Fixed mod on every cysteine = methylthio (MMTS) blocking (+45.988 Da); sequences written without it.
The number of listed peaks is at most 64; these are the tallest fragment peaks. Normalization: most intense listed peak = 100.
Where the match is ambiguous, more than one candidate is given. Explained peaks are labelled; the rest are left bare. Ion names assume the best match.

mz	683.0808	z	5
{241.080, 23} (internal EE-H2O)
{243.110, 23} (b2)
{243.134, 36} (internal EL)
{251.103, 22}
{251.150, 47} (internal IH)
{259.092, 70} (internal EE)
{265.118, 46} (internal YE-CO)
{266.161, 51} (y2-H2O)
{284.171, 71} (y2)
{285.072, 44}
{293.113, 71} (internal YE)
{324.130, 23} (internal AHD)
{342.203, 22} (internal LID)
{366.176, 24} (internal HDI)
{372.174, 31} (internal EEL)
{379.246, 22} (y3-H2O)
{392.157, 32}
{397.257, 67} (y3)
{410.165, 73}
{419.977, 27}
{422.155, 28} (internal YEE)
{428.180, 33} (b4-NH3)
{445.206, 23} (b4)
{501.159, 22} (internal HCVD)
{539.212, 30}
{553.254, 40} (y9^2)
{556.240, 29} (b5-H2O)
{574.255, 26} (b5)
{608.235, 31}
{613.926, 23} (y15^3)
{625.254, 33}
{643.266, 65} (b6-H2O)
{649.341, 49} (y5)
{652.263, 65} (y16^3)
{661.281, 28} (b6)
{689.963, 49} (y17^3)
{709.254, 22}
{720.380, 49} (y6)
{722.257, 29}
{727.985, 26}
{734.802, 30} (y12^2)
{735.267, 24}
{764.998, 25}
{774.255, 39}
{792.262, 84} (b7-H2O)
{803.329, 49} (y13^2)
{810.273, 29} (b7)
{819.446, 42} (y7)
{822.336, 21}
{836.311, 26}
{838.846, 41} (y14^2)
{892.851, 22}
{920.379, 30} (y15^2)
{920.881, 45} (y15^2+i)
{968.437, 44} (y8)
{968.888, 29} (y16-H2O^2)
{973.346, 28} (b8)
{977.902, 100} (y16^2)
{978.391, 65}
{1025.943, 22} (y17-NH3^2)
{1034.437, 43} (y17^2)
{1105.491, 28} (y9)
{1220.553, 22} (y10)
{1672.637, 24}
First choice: QNTTESCYEELIDYAHCVDHCVAHDIHK
Conf.: 0.99
PTMs: only the fixed ones; Elemental formula: C141H211N39O48S6; Bond coverage: 20 of 27; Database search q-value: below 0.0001; Source protein: Cytochrome b-c1 complex subunit 6 (LOC103514943, A0A1S4EIK9); Protein positions: 56-83; Observed mass: 3410.368 Da; Order not shown by the fragments: Q1-N2, E9-L11, C17-V18, H24-D25, H27-K28

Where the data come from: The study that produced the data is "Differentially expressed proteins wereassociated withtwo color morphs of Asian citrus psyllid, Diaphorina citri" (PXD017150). Sample origin: Diaphorina citri. Proteolytic enzyme: trypsin. The measurements were made on Q Exactive.